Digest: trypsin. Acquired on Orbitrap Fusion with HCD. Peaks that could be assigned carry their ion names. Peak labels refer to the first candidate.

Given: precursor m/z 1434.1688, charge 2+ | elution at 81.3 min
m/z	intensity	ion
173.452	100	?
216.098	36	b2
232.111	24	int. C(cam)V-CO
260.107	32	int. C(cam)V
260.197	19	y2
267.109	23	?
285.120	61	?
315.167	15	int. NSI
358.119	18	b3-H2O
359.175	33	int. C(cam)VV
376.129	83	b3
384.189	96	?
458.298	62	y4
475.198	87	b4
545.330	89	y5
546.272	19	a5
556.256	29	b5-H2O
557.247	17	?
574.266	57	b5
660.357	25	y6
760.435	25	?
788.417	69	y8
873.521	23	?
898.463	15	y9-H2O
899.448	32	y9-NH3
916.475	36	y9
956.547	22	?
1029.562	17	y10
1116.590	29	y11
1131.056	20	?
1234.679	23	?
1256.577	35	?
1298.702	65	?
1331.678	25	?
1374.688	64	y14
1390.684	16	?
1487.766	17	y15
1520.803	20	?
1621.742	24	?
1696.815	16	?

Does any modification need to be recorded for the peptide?
Yes, report carbamidomethylation on C3.

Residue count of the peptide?
Residue count: 27.

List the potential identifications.
NTC(cam)VVVGYDNEEIGSNSIQGADSPTLK
Probability: 99%